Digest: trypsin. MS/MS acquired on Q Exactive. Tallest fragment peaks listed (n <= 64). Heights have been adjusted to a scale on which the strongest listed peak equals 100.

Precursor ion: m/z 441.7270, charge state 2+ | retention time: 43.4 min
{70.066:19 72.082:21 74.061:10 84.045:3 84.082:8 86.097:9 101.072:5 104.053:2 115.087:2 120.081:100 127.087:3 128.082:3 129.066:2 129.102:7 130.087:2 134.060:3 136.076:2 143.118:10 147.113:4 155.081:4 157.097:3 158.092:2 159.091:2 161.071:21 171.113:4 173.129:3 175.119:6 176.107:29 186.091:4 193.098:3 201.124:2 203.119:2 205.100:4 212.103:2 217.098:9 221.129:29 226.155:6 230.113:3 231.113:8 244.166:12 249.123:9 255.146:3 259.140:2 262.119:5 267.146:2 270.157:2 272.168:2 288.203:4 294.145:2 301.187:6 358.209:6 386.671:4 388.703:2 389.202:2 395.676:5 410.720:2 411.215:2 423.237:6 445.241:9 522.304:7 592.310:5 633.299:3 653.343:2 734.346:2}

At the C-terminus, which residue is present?
Arginine, written R.

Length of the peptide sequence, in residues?
8 residues long.

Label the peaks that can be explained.
imm V (72.08), imm T (74.06), a2 (101.07), imm M (104.05), imm F (120.08), b2 (129.07), y1-NH3 (158.09), y1 (175.12), b3-H2O (212.10), b3 (230.11), y2-NH3 (259.14), y3 (423.24), y4 (522.30), y5 (653.34)

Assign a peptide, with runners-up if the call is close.
GATMVFTR
How sure: fairly high
Alternatives: none close

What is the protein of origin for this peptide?
RNA helicase (rhlE, I7G5C3), residues 270 to 277; it is shared, with other genes numbering 1.